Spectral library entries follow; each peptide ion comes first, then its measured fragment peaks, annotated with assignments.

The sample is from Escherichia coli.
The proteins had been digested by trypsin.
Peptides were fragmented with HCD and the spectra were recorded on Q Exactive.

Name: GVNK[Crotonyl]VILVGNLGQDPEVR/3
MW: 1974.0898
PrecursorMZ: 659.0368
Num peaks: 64
101.071 5 imm(Q)
110.072 9
120.081 21
129.102 23 a2
130.065 7
132.081 5
133.061 9
136.076 42
143.118 10
147.113 7
152.107 100
157.097 7 b2
158.092 5 y1-NH3
159.092 13
163.112 5
169.134 8
171.113 7
172.072 10
175.119 34 y1
185.165 8
191.082 32
200.140 9
213.160 7
219.149 5
240.134 10
242.150 7
250.646 6 y4++
263.139 42
271.140 9 b3
274.188 20 y2
288.203 7
294.181 6
304.164 7
311.171 15
322.155 23
330.158 6
332.156 6
350.150 17
369.065 32
372.188 6 y6++
384.226 4 internal LVGN
391.237 5
397.061 7
408.226 6
410.242 10 internal VNK[Crotonyl]
467.263 10 b4
483.258 5 y4-NH3
484.264 6
500.283 85 y4
523.327 5 internal NK[Crotonyl]VI
549.302 6 b5-NH3
566.329 9 b5
615.311 11 y5
662.390 5 b6-NH3
679.415 10 b6
743.367 9 y6
792.499 9 b7
800.390 50 y7
852.428 4
853.418 6
913.473 6 y8
967.468 4
1067.512 4 y10-NH3
1084.539 10 y10
Assignment confidence: 99%

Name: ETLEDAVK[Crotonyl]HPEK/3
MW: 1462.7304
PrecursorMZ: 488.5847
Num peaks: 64
102.055 14 a1
110.072 17 imm(H)
129.102 16 y1-H2O
130.086 13 y1-NH3
136.076 8
140.071 25
143.118 9
147.113 20 y1
152.107 100
153.066 4
156.077 13
158.081 6
159.077 9 internal DA-CO
167.082 4
169.134 11
170.093 12
185.092 16
187.072 8 internal DA
187.144 12 internal TL-CO
195.077 6
199.071 5
203.103 8 a2
213.087 12 b2-H2O
215.140 19 internal TL
218.095 4
227.067 5 internal ED-H2O
227.103 6 internal PE
231.098 4 b2
235.119 5 internal HP
243.134 12 internal LE
245.078 8 internal ED
256.166 5
258.145 4 y2-H2O
276.157 5 y2
280.165 9
282.218 5
296.197 4 internal VK[Crotonyl]
306.194 4 internal K[Crotonyl]H-CO
308.160 6
316.114 8 internal EDA
326.171 2 b3-H2O
334.188 23 internal K[Crotonyl]H
352.199 5
353.698 6 y5++
358.162 4 internal LED
369.177 4
373.208 46 y3
403.233 10 y6++
433.258 7 internal VK[Crotonyl]H
438.752 10 y7++
451.267 2
492.258 16 y4-H2O
496.267 13 y8++
510.267 19 y4
551.781 20 y9-H2O++
560.785 7 y9++
619.323 2
691.361 6
706.389 31 y5
778.398 11
805.459 14 y6
876.488 7 y7
991.516 8 y8
1120.564 4 y9
Assignment confidence: 99%